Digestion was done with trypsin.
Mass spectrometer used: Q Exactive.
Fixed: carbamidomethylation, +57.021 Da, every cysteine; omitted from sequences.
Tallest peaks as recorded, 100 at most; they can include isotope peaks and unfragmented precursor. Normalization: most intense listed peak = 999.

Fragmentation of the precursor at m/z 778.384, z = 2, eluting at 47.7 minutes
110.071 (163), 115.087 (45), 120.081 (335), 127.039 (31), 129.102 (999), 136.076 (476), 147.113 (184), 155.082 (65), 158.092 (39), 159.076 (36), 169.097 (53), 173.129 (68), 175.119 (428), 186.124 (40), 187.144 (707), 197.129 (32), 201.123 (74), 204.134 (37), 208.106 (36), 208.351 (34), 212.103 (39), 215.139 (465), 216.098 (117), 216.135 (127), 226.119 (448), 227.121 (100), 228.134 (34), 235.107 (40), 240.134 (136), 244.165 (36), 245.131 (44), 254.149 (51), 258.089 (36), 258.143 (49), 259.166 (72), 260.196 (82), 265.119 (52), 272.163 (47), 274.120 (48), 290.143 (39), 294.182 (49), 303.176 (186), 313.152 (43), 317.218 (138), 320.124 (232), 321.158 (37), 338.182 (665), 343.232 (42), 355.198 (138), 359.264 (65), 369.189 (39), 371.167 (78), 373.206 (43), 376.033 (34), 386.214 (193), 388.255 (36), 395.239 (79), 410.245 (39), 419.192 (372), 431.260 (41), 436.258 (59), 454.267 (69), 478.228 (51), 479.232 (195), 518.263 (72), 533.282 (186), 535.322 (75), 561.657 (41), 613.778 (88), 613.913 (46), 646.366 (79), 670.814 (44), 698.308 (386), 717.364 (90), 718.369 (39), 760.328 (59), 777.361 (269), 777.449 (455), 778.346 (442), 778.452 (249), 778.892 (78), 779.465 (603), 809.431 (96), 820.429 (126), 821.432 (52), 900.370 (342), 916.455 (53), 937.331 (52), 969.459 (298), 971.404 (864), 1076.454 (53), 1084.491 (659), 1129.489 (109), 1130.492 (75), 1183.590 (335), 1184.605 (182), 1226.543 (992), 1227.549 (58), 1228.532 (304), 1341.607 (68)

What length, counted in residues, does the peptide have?
Residues: 15.

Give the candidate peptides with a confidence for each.
TLGTVIASDTSGDYR
Assignment confidence: 99%

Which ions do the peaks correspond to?
971.40 y9
187.14 a2
338.18 y2
1084.49 y10
136.08 imm(Y)
215.14 b2
175.12 y1
698.31 y6
900.37 y8
355.20 b4-18
240.13 internal GTV-18
454.27 b5-18
254.15 b3-18
258.14 internal GTV
272.16 b3
373.21 b4
158.09 y1-17
321.16 y2-17
244.17 a3
197.13 b2-18